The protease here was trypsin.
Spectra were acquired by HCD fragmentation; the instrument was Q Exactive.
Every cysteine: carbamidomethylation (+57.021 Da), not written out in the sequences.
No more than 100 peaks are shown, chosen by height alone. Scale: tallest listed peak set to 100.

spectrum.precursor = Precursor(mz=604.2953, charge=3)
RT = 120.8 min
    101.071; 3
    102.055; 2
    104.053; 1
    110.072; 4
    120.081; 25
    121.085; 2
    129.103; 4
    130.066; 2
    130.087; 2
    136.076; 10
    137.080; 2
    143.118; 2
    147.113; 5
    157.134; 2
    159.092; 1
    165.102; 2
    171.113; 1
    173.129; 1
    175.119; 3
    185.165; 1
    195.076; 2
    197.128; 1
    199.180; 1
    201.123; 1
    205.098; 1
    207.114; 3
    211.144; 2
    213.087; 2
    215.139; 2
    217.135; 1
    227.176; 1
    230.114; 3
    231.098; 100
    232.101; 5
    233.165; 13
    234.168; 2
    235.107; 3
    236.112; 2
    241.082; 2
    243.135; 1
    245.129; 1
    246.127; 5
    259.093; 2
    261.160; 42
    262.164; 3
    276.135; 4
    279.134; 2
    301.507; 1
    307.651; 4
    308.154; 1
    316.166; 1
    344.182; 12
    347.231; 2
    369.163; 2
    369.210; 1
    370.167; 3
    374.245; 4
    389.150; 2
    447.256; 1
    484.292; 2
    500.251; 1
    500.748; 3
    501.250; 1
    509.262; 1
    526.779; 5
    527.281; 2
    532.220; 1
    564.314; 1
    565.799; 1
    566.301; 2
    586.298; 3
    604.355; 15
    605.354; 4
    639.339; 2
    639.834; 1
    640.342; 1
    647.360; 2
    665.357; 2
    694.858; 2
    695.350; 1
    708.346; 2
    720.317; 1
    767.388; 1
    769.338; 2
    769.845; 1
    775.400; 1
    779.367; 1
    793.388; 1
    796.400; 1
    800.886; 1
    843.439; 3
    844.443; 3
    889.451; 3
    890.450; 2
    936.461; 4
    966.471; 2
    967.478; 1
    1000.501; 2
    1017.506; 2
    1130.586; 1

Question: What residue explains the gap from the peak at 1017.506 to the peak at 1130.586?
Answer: Delta = 113.080; match: leucine or isoleucine (L/I) (residue mass 113.084).

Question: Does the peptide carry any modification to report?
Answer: No, none.

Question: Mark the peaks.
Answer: imm Q (101.071) | a1 (102.055) | imm H (110.072) | imm F (120.081) | imm F isotope (121.085) | y1-H2O (129.103) | y1-NH3 (130.087) | imm Y (136.076) | imm Y isotope (137.080) | y1 (147.113) | SL-CO internal (173.129) | SL internal (201.123) | a2 (231.098) | a2 isotope (232.101) | FL-CO internal (233.165) | FL-CO internal isotope (234.168) | b2-H2O (241.082) | b2 (259.093) | FL internal (261.160) | FL internal isotope (262.164) | FQ internal (276.135) | y3 (347.231) | y4 (484.292) | y8-H2O^2+ (500.251) | y8-NH3^2+ (500.748) | YHSL internal (501.250) | y8^2+ (509.262) | y9^2+ (565.799) | y9^2+ isotope (566.301) | y10^2+ (639.339) | y5 (647.360) | y11-NH3^2+ (694.858) | y6 (775.400) | y7 (889.451) | y7 isotope (890.450) | y8-NH3 (1000.501) | y8 (1017.506) | y9 (1130.586)

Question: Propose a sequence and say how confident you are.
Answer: EEFQFLQNQYHSLK
Conf.: very strong, 99%
Could also be: n/a